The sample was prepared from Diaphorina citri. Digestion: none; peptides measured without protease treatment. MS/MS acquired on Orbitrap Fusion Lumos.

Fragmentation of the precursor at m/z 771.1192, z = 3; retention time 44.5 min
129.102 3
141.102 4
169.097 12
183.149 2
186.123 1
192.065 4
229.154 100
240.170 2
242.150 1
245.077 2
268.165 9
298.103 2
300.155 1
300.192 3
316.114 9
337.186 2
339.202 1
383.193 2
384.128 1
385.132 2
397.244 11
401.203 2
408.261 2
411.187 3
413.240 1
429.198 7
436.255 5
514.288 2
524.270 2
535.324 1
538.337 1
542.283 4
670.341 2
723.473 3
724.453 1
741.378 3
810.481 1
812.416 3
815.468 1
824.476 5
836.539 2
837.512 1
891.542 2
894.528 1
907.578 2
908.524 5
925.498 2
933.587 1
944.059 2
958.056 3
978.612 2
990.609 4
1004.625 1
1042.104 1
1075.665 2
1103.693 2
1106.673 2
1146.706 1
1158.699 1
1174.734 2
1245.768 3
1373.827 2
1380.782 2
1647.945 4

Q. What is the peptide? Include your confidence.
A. EDALLQAALGKKAAPAVPAVPAPI (99%)

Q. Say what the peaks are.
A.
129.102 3 n/a
141.102 4 AP-CO internal
169.097 12 AP internal
183.149 2 n/a
186.123 1 GK internal
192.065 4 n/a
229.154 100 y2
240.170 2 n/a
242.150 1 LQ internal
245.077 2 b2
268.165 9 PAV internal
298.103 2 b3-H2O
300.155 1 DAL internal
300.192 3 y3
316.114 9 b3
337.186 2 n/a
339.202 1 APAV internal
383.193 2 n/a
384.128 1 n/a
385.132 2 n/a
397.244 11 y4
401.203 2 a4
408.261 2 n/a
411.187 3 b4-H2O
413.240 1 DALL internal
429.198 7 b4
436.255 5 PAVPA internal
514.288 2 a5
524.270 2 b5-H2O
535.324 1 PAVPAV internal
538.337 1 n/a
542.283 4 b5
670.341 2 b6
723.473 3 n/a
724.453 1 n/a
741.378 3 b7
810.481 1 n/a
812.416 3 b8
815.468 1 b17-H2O(2+)
824.476 5 b17(2+)
836.539 2 n/a
837.512 1 n/a
891.542 2 n/a
894.528 1 n/a
907.578 2 n/a
908.524 5 b19(2+)
925.498 2 b9
933.587 1 n/a
944.059 2 n/a
958.056 3 b20(2+)
978.612 2 n/a
990.609 4 n/a
1004.625 1 n/a
1042.104 1 b22(2+)
1075.665 2 n/a
1103.693 2 n/a
1106.673 2 n/a
1146.706 1 n/a
1158.699 1 n/a
1174.734 2 n/a
1245.768 3 n/a
1373.827 2 n/a
1380.782 2 b14
1647.945 4 b17

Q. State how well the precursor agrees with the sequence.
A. A theoretical m/z of 771.1176 puts the error at +2.0 ppm.